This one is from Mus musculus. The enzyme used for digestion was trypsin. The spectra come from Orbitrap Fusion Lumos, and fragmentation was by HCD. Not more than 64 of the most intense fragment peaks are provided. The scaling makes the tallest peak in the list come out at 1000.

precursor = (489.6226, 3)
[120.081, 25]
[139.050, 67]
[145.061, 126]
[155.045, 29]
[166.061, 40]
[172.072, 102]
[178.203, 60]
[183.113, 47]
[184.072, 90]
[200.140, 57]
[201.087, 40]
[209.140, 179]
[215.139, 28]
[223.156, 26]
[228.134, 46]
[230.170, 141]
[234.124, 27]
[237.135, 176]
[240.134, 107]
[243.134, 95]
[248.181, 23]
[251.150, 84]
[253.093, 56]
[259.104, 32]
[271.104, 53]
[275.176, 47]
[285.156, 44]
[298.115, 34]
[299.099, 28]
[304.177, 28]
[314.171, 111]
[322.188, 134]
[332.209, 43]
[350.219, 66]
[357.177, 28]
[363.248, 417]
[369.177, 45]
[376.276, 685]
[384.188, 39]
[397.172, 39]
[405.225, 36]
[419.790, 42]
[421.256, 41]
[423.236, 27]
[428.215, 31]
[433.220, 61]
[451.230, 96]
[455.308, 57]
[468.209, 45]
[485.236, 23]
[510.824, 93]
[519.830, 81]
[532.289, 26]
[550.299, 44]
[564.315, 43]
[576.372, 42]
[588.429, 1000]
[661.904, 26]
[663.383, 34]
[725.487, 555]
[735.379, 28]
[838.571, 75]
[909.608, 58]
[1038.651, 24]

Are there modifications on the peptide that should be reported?
Yes, this peptide has a TMT 6/10/11-plex tag on K12.

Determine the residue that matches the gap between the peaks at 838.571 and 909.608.
With a residue mass of 71.037, alanine (A) matches the gap of 71.037.

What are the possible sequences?
GSGNLEAIHVIK[+229.1629]
Confidence: 99%

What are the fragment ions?
145.061 b(2) | 172.072 int. GN | 184.072 b(3)-H2O | 200.140 int. NL-CO | 201.087 int. EA | 209.140 int. HV-CO | 215.139 int. LE-CO | 223.156 int. IH-CO | 228.134 int. NL | 230.170 cleaved tag | 237.135 int. HV | 243.134 int. LE | 251.150 int. IH | 259.104 int. SGN | 285.156 int. GNL | 298.115 b(4)-H2O | 299.099 b(4)-NH3 | 314.171 int. LEA | 322.188 int. AIH | 350.219 int. IHV | 357.177 int. NLE | 363.248 y(4)++ | 376.276 y(1) | 419.790 y(5)++ | 421.256 int. AIHV | 428.215 int. NLEA | 451.230 int. EAIH | 455.308 y(6)++ | 510.824 y(7)-H2O++ | 519.830 y(7)++ | 576.372 y(8)++ | 588.429 y(3) | 661.904 y(10)++ | 725.487 y(4) | 838.571 y(5) | 909.608 y(6) | 1038.651 y(7)

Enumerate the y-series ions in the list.
y1, y3, y4, y5, y6, y7, y8 and y10.